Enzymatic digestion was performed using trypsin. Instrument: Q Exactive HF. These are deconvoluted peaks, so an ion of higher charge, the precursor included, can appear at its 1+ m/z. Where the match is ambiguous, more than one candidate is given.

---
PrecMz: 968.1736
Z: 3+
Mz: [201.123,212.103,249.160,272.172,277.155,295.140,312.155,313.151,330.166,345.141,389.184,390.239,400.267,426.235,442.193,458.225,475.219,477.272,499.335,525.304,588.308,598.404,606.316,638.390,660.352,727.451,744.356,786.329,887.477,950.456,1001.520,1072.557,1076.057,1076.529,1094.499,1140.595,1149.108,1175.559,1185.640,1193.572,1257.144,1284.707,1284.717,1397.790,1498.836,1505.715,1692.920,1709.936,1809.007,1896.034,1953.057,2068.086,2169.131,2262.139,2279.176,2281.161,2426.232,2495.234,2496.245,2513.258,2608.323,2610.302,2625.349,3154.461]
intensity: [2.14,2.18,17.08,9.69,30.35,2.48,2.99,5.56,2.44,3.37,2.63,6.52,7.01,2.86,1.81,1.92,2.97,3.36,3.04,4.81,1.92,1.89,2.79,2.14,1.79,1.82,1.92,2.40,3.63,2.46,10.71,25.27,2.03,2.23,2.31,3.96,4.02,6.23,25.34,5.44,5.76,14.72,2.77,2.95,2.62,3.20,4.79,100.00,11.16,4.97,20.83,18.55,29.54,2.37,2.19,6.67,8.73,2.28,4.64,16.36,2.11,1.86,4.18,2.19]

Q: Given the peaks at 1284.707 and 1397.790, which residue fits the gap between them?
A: Observed difference: 113.083. Matching residue: leucine or isoleucine (L/I). Residue mass: 113.084.

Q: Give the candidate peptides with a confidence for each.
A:
- LYLSEQTDGSVPNTLVIANC[+57.0215]EVVKPR (prob. 99%)

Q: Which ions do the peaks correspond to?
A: 201.123 -> internal-LS, 212.103 -> internal-PN, 249.160 -> a2, 272.172 -> y2, 277.155 -> b2, 295.140 -> internal-PNT-H2O, 312.155 -> internal-LSE-H2O, 313.151 -> internal-PNT, 330.166 -> internal-LSE, 345.141 -> internal-SEQ, 390.239 -> b3, 400.267 -> y3, 426.235 -> internal-PNTL, 458.225 -> internal-LSEQ, 477.272 -> b4, 499.335 -> y4, 525.304 -> internal-PNTLV, 588.308 -> b5-H2O, 598.404 -> y5, 606.316 -> b5, 638.390 -> internal-PNTLVI, 727.451 -> y6, 887.477 -> y7, 1001.520 -> y8, 1072.557 -> y9, 1076.057 -> y20-H2O++, 1094.499 -> b10, 1140.595 -> y21-NH3++, 1149.108 -> y21++, 1175.559 -> b11-H2O, 1185.640 -> y10, 1193.572 -> b11, 1257.144 -> y23++, 1284.707 -> y11, 1397.790 -> y12, 1498.836 -> y13, 1505.715 -> b14, 1692.920 -> y15-NH3, 1709.936 -> y15, 1809.007 -> y16, 1896.034 -> y17, 1953.057 -> y18, 2068.086 -> y19, 2169.131 -> y20, 2279.176 -> y21-H2O, 2426.232 -> y22, 2496.245 -> y23-NH3, 2513.258 -> y23, 2608.323 -> y24-H2O

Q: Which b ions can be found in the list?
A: b2, b3, b4, b5, b10, b11 and b14.

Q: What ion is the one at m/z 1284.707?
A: The m/z 1284.707 peak is y11, meaning the last 11 residues (VIANCEVVKPR), charge 1+.

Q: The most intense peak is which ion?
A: The m/z 1709.936 peak is y15, meaning the last 15 residues (PNTLVIANCEVVKPR), charge 1+.